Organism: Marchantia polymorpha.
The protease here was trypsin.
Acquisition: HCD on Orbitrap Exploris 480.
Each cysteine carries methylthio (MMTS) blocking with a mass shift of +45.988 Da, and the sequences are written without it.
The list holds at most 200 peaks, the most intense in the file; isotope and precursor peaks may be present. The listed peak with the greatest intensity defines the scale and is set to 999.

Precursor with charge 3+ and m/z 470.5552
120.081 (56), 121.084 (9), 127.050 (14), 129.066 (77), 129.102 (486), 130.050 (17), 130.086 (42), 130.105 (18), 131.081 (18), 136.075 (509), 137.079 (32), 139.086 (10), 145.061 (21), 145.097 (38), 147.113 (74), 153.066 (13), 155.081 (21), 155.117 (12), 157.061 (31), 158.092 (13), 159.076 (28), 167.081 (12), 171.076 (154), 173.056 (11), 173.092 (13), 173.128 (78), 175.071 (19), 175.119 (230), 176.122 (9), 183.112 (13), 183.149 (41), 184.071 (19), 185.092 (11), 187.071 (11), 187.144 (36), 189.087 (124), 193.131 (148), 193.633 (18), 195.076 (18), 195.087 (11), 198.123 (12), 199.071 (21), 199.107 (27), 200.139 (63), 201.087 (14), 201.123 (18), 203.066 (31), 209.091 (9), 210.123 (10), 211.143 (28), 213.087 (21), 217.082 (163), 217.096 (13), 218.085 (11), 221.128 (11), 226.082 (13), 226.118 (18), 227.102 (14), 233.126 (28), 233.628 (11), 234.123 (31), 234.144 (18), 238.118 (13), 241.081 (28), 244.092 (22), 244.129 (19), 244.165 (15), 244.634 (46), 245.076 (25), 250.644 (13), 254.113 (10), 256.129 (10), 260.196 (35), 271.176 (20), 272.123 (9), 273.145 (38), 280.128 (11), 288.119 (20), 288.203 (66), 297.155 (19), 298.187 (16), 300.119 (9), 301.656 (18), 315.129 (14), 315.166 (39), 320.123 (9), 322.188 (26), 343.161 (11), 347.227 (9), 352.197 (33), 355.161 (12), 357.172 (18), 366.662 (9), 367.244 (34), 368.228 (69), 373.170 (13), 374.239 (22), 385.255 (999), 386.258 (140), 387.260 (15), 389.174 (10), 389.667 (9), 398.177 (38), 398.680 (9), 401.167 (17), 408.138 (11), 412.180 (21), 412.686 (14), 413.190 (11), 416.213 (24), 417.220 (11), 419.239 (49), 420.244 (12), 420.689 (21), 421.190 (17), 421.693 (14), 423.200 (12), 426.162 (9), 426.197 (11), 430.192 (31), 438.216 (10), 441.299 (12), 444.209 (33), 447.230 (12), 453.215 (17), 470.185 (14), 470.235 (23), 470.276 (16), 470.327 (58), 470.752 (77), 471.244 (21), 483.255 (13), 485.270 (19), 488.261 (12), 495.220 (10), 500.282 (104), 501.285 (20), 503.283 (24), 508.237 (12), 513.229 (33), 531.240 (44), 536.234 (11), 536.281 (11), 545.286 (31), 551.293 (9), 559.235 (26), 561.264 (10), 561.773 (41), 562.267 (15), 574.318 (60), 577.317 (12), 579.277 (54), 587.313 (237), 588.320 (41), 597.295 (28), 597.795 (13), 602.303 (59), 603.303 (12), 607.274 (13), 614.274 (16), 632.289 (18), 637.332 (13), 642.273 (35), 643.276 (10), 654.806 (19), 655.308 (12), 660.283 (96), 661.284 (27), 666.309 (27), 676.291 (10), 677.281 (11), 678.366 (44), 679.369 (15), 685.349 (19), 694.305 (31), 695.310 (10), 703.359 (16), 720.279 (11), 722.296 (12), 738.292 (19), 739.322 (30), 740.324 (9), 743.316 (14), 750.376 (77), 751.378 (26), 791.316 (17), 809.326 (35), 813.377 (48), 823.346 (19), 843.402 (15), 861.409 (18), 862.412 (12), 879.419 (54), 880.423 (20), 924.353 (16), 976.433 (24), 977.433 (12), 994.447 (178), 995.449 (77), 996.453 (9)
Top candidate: TDAKDEYSDPIR, 0.99
Modifications: none
Matched intensity: 57%
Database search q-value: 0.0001
Residues the ladder does not order: none
Annotation: 136.08: Y immonium, 137.08: Y immonium 13C, 158.09: y1-NH3, 159.08: int(DA-CO), 175.07: int(SD-CO), 175.12: y1, 176.12: y1 13C, 183.15: int(PI-CO), 185.09: int(DP-CO), 187.07: int(DA), 189.09: a2, 193.13: y3^2, 193.63: y3^2 13C, 199.07: b2-H2O, 200.14: int(AK), 203.07: int(SD), 211.14: int(PI), 213.09: int(DP), 217.08: b2, 218.09: b2 13C, 244.13: int(KD), 245.08: int(DE), 250.64: y4^2, 271.18: y2-NH3, 288.12: b3, 288.20: y2, 300.12: int(SDP), 315.17: int(DAK), 355.16: int(KDE-H2O), 367.24: y3-H2O, 368.23: y3-NH3, 373.17: int(KDE), 385.26: y3, 386.26: y3 13C, 387.26: y3 13C2, 408.14: int(DEY), 412.18: b7^2, 416.21: b4, 417.22: b4 13C, 430.19: int(DAKD), 444.21: int(AKDE), 483.26: y4-NH3, 500.28: y4, 501.29: y4 13C, 513.23: b5-H2O, 531.24: b5, 536.23: int(KDEY), 561.77: y9^2, 587.31: y5, 588.32: y5 13C, 597.30: y10^2, 597.80: y10^2 13C, 632.29: a6, 642.27: b6-H2O, 643.28: b6-H2O 13C, 654.81: y11^2, 655.31: y11^2 13C, 660.28: b6, 661.28: b6 13C, 750.38: y6, 751.38: y6 13C, 823.35: b7, 861.41: y7-H2O, 862.41: y7-H2O 13C, 879.42: y7, 880.42: y7 13C, 976.43: y8-H2O, 977.43: y8-H2O 13C, 994.45: y8, 995.45: y8 13C, 996.45: y8 13C2
Further peaks fit a co-eluting peptide: TLHGLDKPGTSAEAENLK [z=4] - 147.11: y1, 260.20: y2, 352.20: b3, 374.24: y3, 503.28: y4, 574.32: y5, 637.33: b6, 703.36: y6